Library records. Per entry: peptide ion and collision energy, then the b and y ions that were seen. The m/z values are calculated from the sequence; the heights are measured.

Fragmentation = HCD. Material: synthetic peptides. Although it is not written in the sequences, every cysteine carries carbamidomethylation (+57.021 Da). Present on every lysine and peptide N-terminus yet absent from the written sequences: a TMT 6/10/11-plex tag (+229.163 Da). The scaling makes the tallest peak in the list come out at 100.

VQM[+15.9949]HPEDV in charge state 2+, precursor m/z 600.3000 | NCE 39
118.09	12.2 <y1>;
233.11	13.5 <y2>;
329.24	41.9 <b1>;
362.16	9.5 <y3>;
371.20	29.7 <b4++>;
419.73	4.1 <b5++>;
457.30	100.0 <b2>;
459.21	100.0 <y4>;
484.25	20.3 <b6++>;
541.76	27.0 <b7++>;
596.27	4.1 <y5>;
604.33	68.9 <b3>;
741.39	56.7 <b4>

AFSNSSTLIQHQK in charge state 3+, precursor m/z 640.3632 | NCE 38
301.21	12.0 <b1>;
321.20	39.0 <y3++>;
376.28	83.0 <y1>;
441.77	6.0 <y5++>;
448.28	13.0 <b2>;
498.31	2.0 <y6++>;
504.33	100.0 <y2>;
535.31	13.0 <b3>;
641.39	72.0 <y3>;
649.35	26.0 <b4>;
708.38	6.0 <b11++>;
736.38	19.0 <b5>;
769.45	32.0 <y4>;
823.41	18.0 <b6>;
882.54	17.0 <y5>;
924.46	52.0 <b7>;
995.62	2.0 <y6>;
1037.55	37.0 <b8>;
1150.63	13.0 <b9>;
1278.69	6.0 <b10>

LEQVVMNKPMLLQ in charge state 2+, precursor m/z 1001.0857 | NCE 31
343.25	25.0 <b1>;
472.30	30.0 <b2>;
600.36	25.0 <b3>;
601.34	20.0 <y5>;
699.42	30.0 <b4>;
700.92	65.0 <b8++>;
701.41	30.0 <y10++>;
798.49	30.0 <b5>;
814.97	50.0 <b10++>;
871.51	90.0 <b11++>;
928.05	100.0 <b12++>;
929.53	20.0 <b6>;
958.60	10.0 <y6>;
1043.58	10.0 <b7>;
1072.64	10.0 <y7>;
1203.68	15.0 <y8>;
1302.75	15.0 <y9>;
1400.83	10.0 <b8>;
1401.82	10.0 <y10>

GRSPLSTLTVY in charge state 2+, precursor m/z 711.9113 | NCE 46
182.08	50.0 <y1>;
281.15	14.3 <y2>;
287.19	10.7 <b1>;
370.73	19.6 <b5++>;
414.25	55.4 <b6++>;
443.29	41.1 <b2>;
464.77	100.0 <b7++>;
495.28	17.9 <y4>;
521.32	37.5 <b8++>;
530.32	16.1 <b3>;
571.84	10.7 <b9++>;
627.38	7.1 <b4>;
740.46	14.3 <b5>;
827.49	23.2 <b6>;
893.50	33.9 <y8>;
928.54	50.0 <b7>;
1041.63	10.7 <b8>

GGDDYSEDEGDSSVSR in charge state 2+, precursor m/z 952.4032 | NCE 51
175.12	55.0 <y1>;
262.15	13.0 <y2>;
287.19	14.0 <b1>;
344.21	7.0 <b2>;
448.25	6.0 <y4>;
459.24	38.0 <b3>;
535.28	32.0 <y5>;
574.27	100.0 <b4>;
650.31	1.0 <y6>;
707.33	4.0 <y7>;
737.33	14.0 <b5>;
824.36	8.0 <b6>;
836.37	4.0 <y8>;
953.40	3.0 <b7>;
1068.43	7.0 <b8>

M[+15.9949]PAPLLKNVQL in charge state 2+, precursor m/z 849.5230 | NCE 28
260.16	2.0 <y2>;
377.21	100.0 <b1>;
474.26	1.0 <b2>;
545.30	21.0 <b3>;
577.38	5.0 <y8++>;
612.90	1.0 <y9++>;
613.39	12.0 <b7++>;
661.42	19.0 <y10++>;
670.41	13.0 <b8++>;
719.95	41.0 <b9++>;
755.43	3.0 <b5>;
783.98	41.0 <b10++>;
830.53	8.0 <y5>;
868.52	3.0 <b6>;
943.61	4.0 <y6>;
1153.75	15.0 <y8>;
1224.79	1.0 <y9>;
1321.84	30.0 <y10>

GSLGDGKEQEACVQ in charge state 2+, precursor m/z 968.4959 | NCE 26
147.08	1.0 <y1>;
246.14	2.0 <y2>;
287.19	1.0 <b1>;
374.22	2.0 <b2>;
406.18	2.0 <y3>;
487.31	5.0 <b3>;
537.32	2.0 <b7++>;
544.33	2.0 <b4>;
601.84	7.0 <b8++>;
659.36	49.0 <b5>;
665.87	6.0 <b9++>;
730.39	22.0 <b10++>;
734.31	2.0 <y6>;
765.91	16.0 <b11++>;
845.93	50.0 <b12++>;
895.46	100.0 <b13++>;
1277.64	20.0 <y9>

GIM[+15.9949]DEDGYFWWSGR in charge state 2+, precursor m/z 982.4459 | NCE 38
175.12	29.0 <y1>;
232.14	13.0 <y2>;
287.19	58.0 <b1>;
319.17	19.0 <y3>;
400.28	42.0 <b2>;
505.25	17.0 <y4>;
547.31	9.0 <b3>;
662.34	7.0 <b4>;
691.33	13.0 <y5>;
791.38	2.0 <b5>;
838.40	7.0 <y6>;
906.41	7.0 <b6>;
963.43	5.0 <b7>;
1001.46	5.0 <y7>;
1058.48	100.0 <y8>;
1126.49	6.0 <b8>;
1173.51	9.0 <y9>;
1273.56	6.0 <b9>;
1302.55	24.0 <y10>;
1417.58	7.0 <y11>

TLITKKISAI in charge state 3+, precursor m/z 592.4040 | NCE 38
132.10	6.2 <y1>;
203.14	6.2 <y2>;
290.17	3.1 <y3>;
331.22	100.0 <b1>;
444.30	80.0 <b2>;
508.35	30.8 <b5++>;
557.39	50.8 <b3>;
559.39	20.0 <y6++>;
609.91	96.9 <y7++>;
658.43	16.9 <b4>;
666.45	93.8 <y8++>;
686.98	12.3 <b6++>;
723.00	73.9 <y9++>;
760.51	20.0 <y5>;
787.04	16.9 <b8++>;
1218.82	7.7 <y7>;
1444.99	3.1 <y9>

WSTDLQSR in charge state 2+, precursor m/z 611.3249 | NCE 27
175.12	19.0 <y1>;
262.15	4.0 <y2>;
390.21	2.0 <y3>;
416.25	15.0 <b1>;
503.29	100.0 <y4>;
604.33	3.0 <b3>;
618.32	1.0 <y5>;
719.37	72.0 <y6>;
806.40	13.0 <y7>;
832.44	8.0 <b5>;
960.50	8.0 <b6>;
1047.53	5.0 <b7>

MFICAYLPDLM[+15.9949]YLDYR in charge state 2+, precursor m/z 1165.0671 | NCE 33
175.12	10.0 <y1>;
338.18	100.0 <y2>;
361.21	33.0 <b1>;
453.21	4.0 <y3>;
508.28	37.0 <b2>;
566.29	2.0 <y4>;
621.36	26.0 <b3>;
729.36	3.0 <y5>;
781.39	15.0 <b4>;
852.43	19.0 <b5>;
989.48	8.0 <y7>;
1015.49	25.0 <b6>;
1128.58	26.0 <b7>;
1201.56	6.0 <y9>;
1314.64	2.0 <y10>;
1340.66	5.0 <b9>;
1453.74	1.0 <b10>;
1708.77	1.0 <y13>

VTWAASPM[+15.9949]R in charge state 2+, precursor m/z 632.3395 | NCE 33
175.12	59.0 <y1>;
329.24	100.0 <b1>;
419.21	6.0 <y3>;
430.29	38.0 <b2>;
506.24	4.0 <y4>;
577.28	7.0 <y5>;
616.37	21.0 <b3>;
648.31	9.0 <y6>;
687.40	29.0 <b4>;
758.44	33.0 <b5>;
834.39	6.0 <y7>;
845.47	46.0 <b6>;
935.44	19.0 <y8>;
1089.56	3.0 <b8>